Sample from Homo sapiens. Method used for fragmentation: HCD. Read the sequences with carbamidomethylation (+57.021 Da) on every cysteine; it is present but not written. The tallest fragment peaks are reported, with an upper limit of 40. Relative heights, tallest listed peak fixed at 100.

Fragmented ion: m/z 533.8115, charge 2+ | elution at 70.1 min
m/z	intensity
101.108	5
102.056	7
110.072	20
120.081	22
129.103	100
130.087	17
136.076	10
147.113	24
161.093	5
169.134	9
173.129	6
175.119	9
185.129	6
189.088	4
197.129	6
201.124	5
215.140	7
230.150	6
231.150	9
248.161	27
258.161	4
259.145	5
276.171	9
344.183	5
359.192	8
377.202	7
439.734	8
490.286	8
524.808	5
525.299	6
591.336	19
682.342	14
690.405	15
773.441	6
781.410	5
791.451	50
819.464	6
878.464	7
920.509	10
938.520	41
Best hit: KFTVTLETK
ID confidence: near certain, 99%
PTMs: none
Chemical formula: C49H83N11O15
Calculated monoisotopic mass: 1065.6070 Da
Matched intensity: 80%
Cleavages seen: 8 of 8
From protein: Alpha-2-macroglobulin-like protein 1 (A2ML1, A8K2U0)
Species: Homo sapiens
Measured neutral mass: 1065.608 Da
Ions assigned: 101.108: a1, 102.056: imm(E), 120.081: imm(F), 129.103: y1-18, 130.087: y1-17, 147.113: y1, 173.129: internal-TV-28, 197.129: internal-TL-18, 201.124: internal-TV, 215.140: internal-TL, 230.150: y2-18, 248.161: y2, 258.161: b2-18, 259.145: b2-17, 276.171: b2, 344.183: internal-TLE, 359.192: y3-18, 377.202: y3, 490.286: y4, 524.808: parent-18(2+), 525.299: parent-17(2+), 591.336: y5, 690.405: y6, 773.441: y7-18, 791.451: y7, 819.464: b7, 920.509: b8, 938.520: y8